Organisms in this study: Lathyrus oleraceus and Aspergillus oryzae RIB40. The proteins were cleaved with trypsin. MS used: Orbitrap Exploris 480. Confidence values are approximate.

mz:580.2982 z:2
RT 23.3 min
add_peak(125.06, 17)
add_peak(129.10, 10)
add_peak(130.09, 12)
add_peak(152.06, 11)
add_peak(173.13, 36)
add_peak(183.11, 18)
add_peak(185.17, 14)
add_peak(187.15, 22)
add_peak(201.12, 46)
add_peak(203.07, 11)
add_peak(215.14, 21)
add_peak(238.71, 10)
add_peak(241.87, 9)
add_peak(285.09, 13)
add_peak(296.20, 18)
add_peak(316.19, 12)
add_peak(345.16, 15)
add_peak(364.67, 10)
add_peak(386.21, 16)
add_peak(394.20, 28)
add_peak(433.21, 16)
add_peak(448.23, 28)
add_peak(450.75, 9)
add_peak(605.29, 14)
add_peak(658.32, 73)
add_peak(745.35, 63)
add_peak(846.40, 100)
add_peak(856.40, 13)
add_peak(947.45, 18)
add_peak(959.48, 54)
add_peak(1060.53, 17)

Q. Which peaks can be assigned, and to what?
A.
y4 433.21
y6 658.32
y7 745.35
y8 846.40
y9 959.48
y10 1060.53
b2 201.12
y1-H2O 129.10
y1-NH3 130.09
b2-H2O 183.11
b3-H2O 296.20
a2 173.13
internal TI-CO 187.15
internal TI 215.14
internal TIT 316.19

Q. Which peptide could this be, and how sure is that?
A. VTITSPQNGDK (prob. 99%)

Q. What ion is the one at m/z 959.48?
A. m/z 959.48, ion y9, the last 9 residues (ITSPQNGDK), charge 1+.

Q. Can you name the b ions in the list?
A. b2.

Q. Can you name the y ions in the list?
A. y4, y6, y7, y8, y9 and y10.